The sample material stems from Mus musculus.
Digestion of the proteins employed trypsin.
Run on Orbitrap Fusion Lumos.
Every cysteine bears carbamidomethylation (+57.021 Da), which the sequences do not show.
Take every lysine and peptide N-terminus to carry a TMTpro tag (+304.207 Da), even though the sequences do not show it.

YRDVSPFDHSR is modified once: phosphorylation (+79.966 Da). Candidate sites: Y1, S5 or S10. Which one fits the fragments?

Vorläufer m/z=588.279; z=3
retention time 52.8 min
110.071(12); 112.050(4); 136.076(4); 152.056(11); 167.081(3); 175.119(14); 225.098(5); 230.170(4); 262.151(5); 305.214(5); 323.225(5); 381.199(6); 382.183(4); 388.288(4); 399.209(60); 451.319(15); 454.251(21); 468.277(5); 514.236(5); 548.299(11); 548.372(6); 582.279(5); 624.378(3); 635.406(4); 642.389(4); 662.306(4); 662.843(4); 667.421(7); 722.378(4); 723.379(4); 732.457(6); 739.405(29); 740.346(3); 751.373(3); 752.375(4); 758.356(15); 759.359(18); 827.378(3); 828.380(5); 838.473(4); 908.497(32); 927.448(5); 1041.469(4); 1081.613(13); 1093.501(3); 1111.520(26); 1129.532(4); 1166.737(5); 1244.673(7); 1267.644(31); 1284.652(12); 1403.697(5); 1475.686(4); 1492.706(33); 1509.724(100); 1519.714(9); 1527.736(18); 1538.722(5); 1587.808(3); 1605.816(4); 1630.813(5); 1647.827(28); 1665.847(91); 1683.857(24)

S5 accounts for b1 at 468.277, b3 at 739.405 and b4 at 838.473, which Y1 cannot do. The observation of y2 at 262.151, y3 at 399.209 and y6 at 758.356 is consistent with S5 and inconsistent with S10. Assigned site S5: YRDVS(ph)PFDHSR.

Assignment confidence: 99%
Labelled peaks: 175.119 = y1 | 262.151 = y2 | 399.209 = y3 | 514.236 = y4 | 758.356 = y6 | 468.277 = b1 | 624.378 = b2 | 739.405 = b3 | 838.473 = b4 | 381.199 = y3-18 | 382.183 = y3-17 | 740.346 = y6-18 | 827.378 = y7-98 | 1041.469 = y9-98 | 722.378 = b3-17 | 454.251 = b5-98^2+ | 1403.697 = b9-98 | 582.279 = precursor-18^3+ | 110.071 = imm(H) | 136.076 = imm(Y) | 305.214 = intact tag